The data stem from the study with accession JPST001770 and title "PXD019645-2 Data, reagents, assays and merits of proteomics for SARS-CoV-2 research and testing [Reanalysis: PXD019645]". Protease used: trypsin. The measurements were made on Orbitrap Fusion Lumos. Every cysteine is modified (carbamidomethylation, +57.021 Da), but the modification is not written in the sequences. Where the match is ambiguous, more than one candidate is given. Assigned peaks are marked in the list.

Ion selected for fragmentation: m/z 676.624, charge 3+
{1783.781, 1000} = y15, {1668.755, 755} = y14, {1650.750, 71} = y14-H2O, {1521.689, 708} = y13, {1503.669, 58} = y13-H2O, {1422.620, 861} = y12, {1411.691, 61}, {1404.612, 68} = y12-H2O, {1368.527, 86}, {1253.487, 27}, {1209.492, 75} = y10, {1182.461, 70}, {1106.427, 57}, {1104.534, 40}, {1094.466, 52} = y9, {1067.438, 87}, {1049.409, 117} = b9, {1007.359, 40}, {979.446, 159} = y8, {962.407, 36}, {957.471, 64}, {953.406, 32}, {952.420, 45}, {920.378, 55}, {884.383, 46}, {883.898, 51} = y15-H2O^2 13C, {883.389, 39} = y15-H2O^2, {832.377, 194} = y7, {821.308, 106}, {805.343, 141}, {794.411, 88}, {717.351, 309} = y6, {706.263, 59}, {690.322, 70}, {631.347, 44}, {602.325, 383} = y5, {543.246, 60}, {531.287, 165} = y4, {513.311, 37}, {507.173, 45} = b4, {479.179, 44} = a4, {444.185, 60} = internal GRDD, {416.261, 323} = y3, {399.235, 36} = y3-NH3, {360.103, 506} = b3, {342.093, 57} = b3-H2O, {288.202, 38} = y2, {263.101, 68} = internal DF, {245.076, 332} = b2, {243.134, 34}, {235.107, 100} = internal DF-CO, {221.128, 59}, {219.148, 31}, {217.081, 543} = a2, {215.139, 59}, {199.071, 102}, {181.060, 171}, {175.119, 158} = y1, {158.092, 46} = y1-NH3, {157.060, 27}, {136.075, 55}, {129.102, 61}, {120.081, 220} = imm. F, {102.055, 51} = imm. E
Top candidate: DEDFVGRDDFDDADQLR (prob. 0.99)
Chemical formula: C84H122N24O35
Intensity explained: 80%
Cleavages seen: 14 of 16
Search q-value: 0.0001
Measured neutral mass: 2026.850 Da
Order taken from the database: D1-E2, G6-R7